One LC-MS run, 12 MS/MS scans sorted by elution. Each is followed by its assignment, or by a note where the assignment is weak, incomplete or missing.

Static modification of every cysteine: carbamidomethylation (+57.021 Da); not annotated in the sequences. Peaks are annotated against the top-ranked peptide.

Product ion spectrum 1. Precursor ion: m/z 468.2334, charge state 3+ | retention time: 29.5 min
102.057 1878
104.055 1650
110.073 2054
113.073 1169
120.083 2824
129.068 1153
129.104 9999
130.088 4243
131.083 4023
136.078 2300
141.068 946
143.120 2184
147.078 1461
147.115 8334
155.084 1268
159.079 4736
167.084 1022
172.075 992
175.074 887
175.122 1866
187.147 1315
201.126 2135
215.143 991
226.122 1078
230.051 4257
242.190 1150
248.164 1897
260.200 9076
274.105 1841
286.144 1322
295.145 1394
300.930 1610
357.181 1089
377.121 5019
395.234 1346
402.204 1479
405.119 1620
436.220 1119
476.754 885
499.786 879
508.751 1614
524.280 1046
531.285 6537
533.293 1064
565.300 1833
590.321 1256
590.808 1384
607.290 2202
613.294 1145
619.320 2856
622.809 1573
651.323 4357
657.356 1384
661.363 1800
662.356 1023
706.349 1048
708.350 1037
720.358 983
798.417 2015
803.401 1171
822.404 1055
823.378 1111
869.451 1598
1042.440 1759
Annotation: 147.12 (y1 +K), 260.20 (y2 +L), 590.32 (y5 +TND), 661.36 (y6 +A), 798.42 (y7 +H), 869.45 (y8 +A), 508.75 (y9++ +M(+15.99)), 565.30 (y10++ +L), 622.81 (y11++ +D), 651.32 (y12++ +G), 159.08 (b2 +TG), 274.11 (b3 +D), 129.10 (y1-H2O), 130.09 (y1-NH3), 242.19 (y2-H2O), 476.75 (y9-CH4SO++), 533.29 (y10-CH4SO++), 590.81 (y11-CH4SO++), 619.32 (y12-CH4SO++), 141.07 (b2-H2O), 131.08 (a2), 286.14 (internal GDL), 104.06 (imm(M)), 110.07 (imm(H))
Match: TGDLM(+15.99)AHATNDLK
Reliability: 0.99
Chemical formula: C57H95N17O22S | Backbone bonds with an ion: 10 of 12

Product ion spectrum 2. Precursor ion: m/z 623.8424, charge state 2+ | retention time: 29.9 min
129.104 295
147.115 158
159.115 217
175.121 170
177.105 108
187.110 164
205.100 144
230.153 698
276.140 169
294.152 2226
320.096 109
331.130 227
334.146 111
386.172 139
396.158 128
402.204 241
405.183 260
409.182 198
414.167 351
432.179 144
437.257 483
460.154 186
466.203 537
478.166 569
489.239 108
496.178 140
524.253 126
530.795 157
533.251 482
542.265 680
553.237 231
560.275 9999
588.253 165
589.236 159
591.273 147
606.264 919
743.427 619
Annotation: 147.12 (y1 +K), 743.43 (y6), 205.10 (b2 +GF), 334.15 (b3 +E), 405.18 (b4 +A), 129.10 (y1-H2O), 177.11 (a2)
Match: GFEAVPTQNRK
Reliability: 0.90
Chemical formula: C54H87N17O17 | Backbone bonds with an ion: 5 of 10

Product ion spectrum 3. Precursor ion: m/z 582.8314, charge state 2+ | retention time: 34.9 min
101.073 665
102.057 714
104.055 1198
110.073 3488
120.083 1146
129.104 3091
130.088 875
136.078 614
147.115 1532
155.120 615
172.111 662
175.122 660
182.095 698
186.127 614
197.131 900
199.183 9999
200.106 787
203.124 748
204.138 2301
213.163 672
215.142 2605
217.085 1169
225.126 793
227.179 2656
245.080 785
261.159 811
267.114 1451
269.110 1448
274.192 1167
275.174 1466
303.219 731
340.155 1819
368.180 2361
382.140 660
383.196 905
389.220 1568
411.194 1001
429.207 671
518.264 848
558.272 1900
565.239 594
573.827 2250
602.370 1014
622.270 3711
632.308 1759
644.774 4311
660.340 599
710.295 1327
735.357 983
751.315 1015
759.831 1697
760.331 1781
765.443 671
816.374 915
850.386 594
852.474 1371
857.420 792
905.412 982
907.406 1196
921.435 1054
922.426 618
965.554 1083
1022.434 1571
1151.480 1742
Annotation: 147.12 (y1 +K), 303.22 (y2 +R), 602.37 (y5 +ALD), 765.44 (y6 +Y), 852.47 (y7 +S), 965.55 (y8 +L), 200.11 (b2 +QA), 129.10 (y1-H2O), 130.09 (y1-NH3), 182.10 (b2-H2O), 383.20 (b4-NH3), 101.07 (a1), 172.11 (a2), 573.83 (parent-H2O++), 136.08 (imm(Y))
Match: QALSYALDRK
Reliability: 0.90
Chemical formula: C51H85N15O16 | Backbone bonds with an ion: 6 of 9

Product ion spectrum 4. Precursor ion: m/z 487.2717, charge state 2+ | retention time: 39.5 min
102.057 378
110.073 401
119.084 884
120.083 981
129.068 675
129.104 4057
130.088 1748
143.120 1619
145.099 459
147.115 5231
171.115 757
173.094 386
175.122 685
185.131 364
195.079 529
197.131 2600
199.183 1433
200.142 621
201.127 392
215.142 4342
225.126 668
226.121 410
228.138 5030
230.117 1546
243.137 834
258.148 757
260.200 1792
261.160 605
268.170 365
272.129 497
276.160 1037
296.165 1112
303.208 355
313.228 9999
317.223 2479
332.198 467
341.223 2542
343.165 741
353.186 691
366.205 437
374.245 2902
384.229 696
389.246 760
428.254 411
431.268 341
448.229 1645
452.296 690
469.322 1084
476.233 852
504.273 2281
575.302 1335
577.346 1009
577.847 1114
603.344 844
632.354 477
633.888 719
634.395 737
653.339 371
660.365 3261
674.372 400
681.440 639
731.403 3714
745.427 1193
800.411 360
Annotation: 147.12 (y1 +K), 276.16 (y2 +E), 389.25 (y3 +L), 504.27 (y4 +D), 341.22 (b3 +QIV), 129.10 (y1-H2O), 130.09 (y1-NH3), 258.15 (y2-H2O), 225.13 (b2-NH3), 313.23 (a3), 102.06 (imm(E))
Match: QIVEDLEK
Reliability: 0.98
Chemical formula: C42H72N10O16 | Backbone bonds with an ion: 5 of 7

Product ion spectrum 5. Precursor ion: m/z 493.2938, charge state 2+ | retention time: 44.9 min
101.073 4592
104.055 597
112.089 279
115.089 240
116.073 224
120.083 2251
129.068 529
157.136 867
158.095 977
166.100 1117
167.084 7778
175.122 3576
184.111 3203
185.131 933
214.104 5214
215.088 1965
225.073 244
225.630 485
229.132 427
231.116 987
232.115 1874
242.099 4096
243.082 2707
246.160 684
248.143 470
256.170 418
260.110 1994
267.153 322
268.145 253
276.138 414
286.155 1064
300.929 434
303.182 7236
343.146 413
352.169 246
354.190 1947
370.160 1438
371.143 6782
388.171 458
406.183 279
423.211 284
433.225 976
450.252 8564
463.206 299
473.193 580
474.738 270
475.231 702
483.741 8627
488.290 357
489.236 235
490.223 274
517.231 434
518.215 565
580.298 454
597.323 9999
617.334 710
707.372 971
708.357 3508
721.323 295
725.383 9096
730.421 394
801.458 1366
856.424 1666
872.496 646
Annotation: 175.12 (y1 +R), 488.29 (y4 +LAE), 617.33 (y5 +E), 730.42 (y6 +L), 801.46 (y7 +A), 872.50 (y8 +A), 185.13 (b2 +IA), 256.17 (b3 +A), 158.10 (y1-NH3), 286.16 (y2-H2O), 157.14 (a2), 112.09 (imm(R-NH3))
Match: IAALELAER
Reliability: 0.90
Chemical formula: C43H76N12O14 | Backbone bonds with an ion: 6 of 8
Further peaks fit a co-eluting peptide: QMQFFGAR (2+, m/z 492.75): 246.16 (y2), 260.11 (b2), 303.18 (y3), 388.17 (b3), 450.25 (y4), 597.32 (y5), 725.38 (y6), 856.42 (y7)

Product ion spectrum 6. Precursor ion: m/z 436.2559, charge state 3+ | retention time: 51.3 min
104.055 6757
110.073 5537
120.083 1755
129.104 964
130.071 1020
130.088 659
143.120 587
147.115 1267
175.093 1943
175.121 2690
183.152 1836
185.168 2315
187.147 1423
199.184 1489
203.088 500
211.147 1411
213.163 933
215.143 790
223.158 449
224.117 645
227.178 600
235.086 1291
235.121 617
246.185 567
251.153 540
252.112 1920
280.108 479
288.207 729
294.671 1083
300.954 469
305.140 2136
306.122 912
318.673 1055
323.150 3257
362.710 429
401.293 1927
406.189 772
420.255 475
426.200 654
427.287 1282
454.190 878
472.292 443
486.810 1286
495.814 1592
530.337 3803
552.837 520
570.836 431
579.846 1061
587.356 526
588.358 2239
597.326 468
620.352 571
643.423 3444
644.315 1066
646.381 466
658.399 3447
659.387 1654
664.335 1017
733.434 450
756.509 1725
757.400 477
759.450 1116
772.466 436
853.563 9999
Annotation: 175.12 (y1 +R), 288.21 (y2 +L), 401.29 (y3 +L), 530.34 (y4 +E), 643.42 (y5 +I), 756.51 (y6 +L), 853.56 (y7 +P), 427.29 (y7++), 495.81 (y8++ +H), 552.84 (y9++ +N), 588.36 (y10++ +A), 203.09 (b2 +MA), 454.19 (b4 +NH), 664.34 (b6 +PL), 486.81 (y8-H2O++), 579.85 (y10-NH3++), 175.09 (a2), 426.20 (a4), 183.15 (internal PL-CO), 199.18 (internal LI-CO), 211.15 (internal PL), 224.12 (internal NH-CO), 227.18 (internal LI), 235.12 (internal HP), 252.11 (internal NH), 323.15 (internal ANH), 104.06 (imm(M)), 110.07 (imm(H))
Match: MANHPLIELLR
Reliability: 0.99
Chemical formula: C58H99N17O15S | Backbone bonds with an ion: 10 of 10

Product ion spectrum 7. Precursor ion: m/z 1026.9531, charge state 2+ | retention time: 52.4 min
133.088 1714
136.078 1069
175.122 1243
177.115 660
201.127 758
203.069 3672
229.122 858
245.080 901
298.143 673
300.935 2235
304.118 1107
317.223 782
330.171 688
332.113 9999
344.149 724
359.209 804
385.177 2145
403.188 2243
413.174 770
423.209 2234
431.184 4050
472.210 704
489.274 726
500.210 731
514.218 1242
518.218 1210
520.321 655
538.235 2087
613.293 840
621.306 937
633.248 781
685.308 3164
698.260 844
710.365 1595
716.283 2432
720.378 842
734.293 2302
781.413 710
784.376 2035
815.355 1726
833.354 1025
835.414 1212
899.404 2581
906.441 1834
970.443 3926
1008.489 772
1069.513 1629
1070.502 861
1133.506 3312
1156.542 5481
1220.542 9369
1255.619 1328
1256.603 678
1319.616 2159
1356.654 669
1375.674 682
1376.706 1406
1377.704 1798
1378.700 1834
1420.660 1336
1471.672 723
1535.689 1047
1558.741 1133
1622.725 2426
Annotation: 175.12 (y1 +R), 423.21 (y3 +TM(+15.99)), 538.24 (y4 +D), 685.31 (y5 +F), 784.38 (y6 +V), 899.40 (y7 +D), 970.44 (y8 +A), 1133.51 (y9 +Y), 1220.54 (y10 +S), 1319.62 (y11 +V), 1420.66 (y12 +T), 1535.69 (y13 +D), 1622.73 (y14 +S), 203.07 (b2 +SD), 332.11 (b3 +E), 431.18 (b4 +V), 518.22 (b5 +S), 633.25 (b6 +D), 734.29 (b7 +T), 359.21 (y3-CH4SO), 621.31 (y5-CH4SO), 720.38 (y6-CH4SO), 906.44 (y8-CH4SO), 1069.51 (y9-CH4SO), 1156.54 (y10-CH4SO), 1255.62 (y11-CH4SO), 1356.65 (y12-CH4SO), 413.17 (b4-H2O), 500.21 (b5-H2O), 716.28 (b7-H2O), 815.36 (b8-H2O), 304.12 (a3), 403.19 (a4), 201.13 (internal TV), 229.12 (internal EV), 245.08 (internal DE), 344.15 (internal DEV), 136.08 (imm(Y))
Match: SDEVSDTVSYADVFDTM(+15.99)R
Reliability: 0.99
Chemical formula: C85H129N21O36S | Backbone bonds with an ion: 15 of 17

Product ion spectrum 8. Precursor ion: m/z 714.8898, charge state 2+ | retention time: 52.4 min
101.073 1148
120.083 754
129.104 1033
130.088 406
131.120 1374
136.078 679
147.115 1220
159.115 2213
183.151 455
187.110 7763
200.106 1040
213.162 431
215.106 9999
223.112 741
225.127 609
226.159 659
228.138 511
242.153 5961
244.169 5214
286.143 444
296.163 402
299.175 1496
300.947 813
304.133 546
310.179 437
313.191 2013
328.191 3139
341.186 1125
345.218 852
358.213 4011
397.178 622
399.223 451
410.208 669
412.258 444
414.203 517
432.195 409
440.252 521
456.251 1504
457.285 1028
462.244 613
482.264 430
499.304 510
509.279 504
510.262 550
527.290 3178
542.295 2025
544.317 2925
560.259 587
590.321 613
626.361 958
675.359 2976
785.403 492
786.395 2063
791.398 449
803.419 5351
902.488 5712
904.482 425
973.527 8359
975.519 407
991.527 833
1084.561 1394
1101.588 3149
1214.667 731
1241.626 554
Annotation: 147.12 (y1 +K), 244.17 (y2 +P), 358.21 (y3 +N), 457.29 (y4 +V), 544.32 (y5 +S), 675.36 (y6 +M), 803.42 (y7 +Q), 902.49 (y8 +V), 973.53 (y9 +A), 1101.59 (y10 +Q), 1214.67 (y11 +L), 215.11 (b2 +DV), 328.19 (b3 +L), 456.25 (b4 +Q), 527.29 (b5 +A), 626.36 (b6 +V), 129.10 (y1-H2O), 130.09 (y1-NH3), 226.16 (y2-H2O), 341.19 (y3-NH3), 440.25 (y4-NH3), 785.40 (y7-H2O), 786.40 (y7-NH3), 1084.56 (y10-NH3), 542.30 (y10-H2O++), 310.18 (b3-H2O), 509.28 (b5-H2O), 510.26 (b5-NH3), 187.11 (a2), 200.11 (internal QA), 213.16 (internal VL), 228.14 (internal VQ), 242.15 (internal LQ), 299.18 (internal QAV), 313.19 (internal LQA), 412.26 (internal VLQA), 432.20 (internal MSVN), 101.07 (imm(Q))
Match: DVLQAVQMSVNPK
Reliability: 0.99
Chemical formula: C61H105N17O20S | Backbone bonds with an ion: 11 of 12

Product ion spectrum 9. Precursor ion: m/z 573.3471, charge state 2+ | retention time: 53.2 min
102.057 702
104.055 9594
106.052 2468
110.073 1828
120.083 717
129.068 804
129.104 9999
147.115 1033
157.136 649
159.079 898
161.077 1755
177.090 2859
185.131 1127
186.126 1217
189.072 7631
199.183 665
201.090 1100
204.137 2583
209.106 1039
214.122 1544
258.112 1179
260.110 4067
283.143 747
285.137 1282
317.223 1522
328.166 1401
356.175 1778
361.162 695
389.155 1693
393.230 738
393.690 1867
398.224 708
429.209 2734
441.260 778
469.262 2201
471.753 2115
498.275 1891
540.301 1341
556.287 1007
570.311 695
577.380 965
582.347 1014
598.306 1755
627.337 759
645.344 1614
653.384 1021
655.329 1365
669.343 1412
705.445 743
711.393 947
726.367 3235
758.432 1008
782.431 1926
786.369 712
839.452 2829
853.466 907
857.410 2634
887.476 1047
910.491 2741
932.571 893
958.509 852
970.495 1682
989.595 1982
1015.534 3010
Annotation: 147.12 (y1 +K), 204.14 (y2 +G), 317.22 (y3 +I), 577.38 (y5 +FL), 705.45 (y7 +AG), 441.26 (b4), 129.10 (y1-H2O), 186.13 (y2-H2O), 104.06 (imm(M)), 120.08 (imm(F))
Match: MPVIAGFLIGK
Reliability: 0.99
Chemical formula: C55H92N12O12S | Backbone bonds with an ion: 5 of 10

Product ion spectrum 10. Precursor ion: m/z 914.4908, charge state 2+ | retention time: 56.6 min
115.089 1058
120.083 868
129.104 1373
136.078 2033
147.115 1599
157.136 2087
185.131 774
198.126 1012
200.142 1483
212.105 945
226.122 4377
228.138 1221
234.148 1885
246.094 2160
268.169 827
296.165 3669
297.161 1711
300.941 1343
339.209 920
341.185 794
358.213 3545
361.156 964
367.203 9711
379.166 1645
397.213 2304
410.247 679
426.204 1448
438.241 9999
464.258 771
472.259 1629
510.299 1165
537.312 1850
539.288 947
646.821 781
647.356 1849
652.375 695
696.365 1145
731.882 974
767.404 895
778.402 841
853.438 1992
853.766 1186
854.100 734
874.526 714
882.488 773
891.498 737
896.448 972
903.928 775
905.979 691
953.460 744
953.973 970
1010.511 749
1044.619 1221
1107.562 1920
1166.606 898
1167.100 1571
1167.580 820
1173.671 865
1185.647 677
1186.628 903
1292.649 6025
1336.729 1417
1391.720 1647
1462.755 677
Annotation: 147.12 (y1 +K), 234.15 (y2 +S), 472.26 (y9++), 1185.65 (y11 +LE), 246.09 (b2 +MN), 129.10 (y1-H2O), 358.21 (y4-H2O), 882.49 (parent-CH4SO++), 905.98 (parent-NH3++)
Match: MNIGQVLELHLGM(+15.99)AASK
Reliability: 0.65

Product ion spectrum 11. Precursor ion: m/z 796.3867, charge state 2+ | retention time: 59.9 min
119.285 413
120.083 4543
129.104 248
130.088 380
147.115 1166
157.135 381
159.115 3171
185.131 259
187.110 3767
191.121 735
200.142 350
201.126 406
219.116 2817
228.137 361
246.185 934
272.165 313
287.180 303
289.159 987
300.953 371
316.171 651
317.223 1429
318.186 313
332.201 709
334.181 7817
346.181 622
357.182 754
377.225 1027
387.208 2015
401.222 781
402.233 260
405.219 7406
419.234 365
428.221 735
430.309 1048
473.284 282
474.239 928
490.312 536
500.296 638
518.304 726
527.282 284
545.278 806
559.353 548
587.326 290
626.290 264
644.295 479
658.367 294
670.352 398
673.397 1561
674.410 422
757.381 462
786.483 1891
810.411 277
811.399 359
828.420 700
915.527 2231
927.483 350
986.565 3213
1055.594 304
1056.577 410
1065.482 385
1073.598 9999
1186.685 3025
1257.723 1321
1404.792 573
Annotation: 1065.48 (y8), 228.14 (b2 +NL), 357.18 (b3 +E), 428.22 (b4 +A), 527.28 (b5 +V), 200.14 (a2)
Match: NLEAVLECEIMDR
Reliability: 0.45
Further peaks fit a co-eluting peptide: SVFAISAEINELAVK (2+, m/z 795.95): 147.12 (y1), 187.11 (b2), 246.19 (y2), 317.22 (y3), 334.18 (b3), 405.22 (b4), 430.31 (y4), 518.30 (b5), 559.35 (y5), 673.40 (y6), 786.48 (y7), 915.53 (y8), 986.57 (y9), 1073.60 (y10), 1186.69 (y11), 1257.72 (y12), 1404.79 (y13)

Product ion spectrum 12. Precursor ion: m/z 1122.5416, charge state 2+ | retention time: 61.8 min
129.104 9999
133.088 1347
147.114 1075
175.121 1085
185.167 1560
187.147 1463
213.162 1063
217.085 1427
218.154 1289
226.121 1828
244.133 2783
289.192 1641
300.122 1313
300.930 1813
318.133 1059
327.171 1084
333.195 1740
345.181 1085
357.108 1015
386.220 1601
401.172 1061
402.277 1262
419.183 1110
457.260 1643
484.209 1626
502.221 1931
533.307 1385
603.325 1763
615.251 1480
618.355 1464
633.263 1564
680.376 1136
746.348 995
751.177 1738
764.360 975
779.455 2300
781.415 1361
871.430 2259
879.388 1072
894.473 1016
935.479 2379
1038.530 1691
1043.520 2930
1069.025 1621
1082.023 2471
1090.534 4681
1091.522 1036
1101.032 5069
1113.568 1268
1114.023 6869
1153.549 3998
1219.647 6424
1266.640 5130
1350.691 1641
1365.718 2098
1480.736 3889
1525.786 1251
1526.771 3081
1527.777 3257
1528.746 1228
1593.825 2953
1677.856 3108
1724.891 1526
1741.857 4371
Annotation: 147.11 (y1 +K), 218.15 (y2 +A), 289.19 (y3 +A), 402.28 (y4 +L), 618.36 (y6 +SE), 781.42 (y7 +Y), 1038.53 (y9 +EQ), 1153.55 (y10 +D), 1266.64 (y11 +L), 1365.72 (y12 +V), 1480.74 (y13 +D), 1593.83 (y14 +L), 318.13 (b3 +TTD), 419.18 (b4 +T), 764.36 (b7 +TML), 879.39 (b8 +D), 129.10 (y1-H2O), 300.12 (b3-H2O), 401.17 (b4-H2O), 502.22 (b5-H2O), 633.26 (b6-H2O), 746.35 (b7-H2O), 1114.02 (parent-NH3++)
Match: TTDTTMLDVLDEQYSELAAK
Reliability: 0.90
Chemical formula: C95H154N22O38S | Backbone bonds with an ion: 14 of 19

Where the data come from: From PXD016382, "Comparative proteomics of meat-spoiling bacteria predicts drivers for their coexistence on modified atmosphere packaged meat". Recorded for this sample: material: bacterial cells; medium: meat simulation medium; time: exponential growth phase. Protease used: trypsin. The peptide ions were fragmented by HCD; the mass spectrometer was Q Exactive HF-X.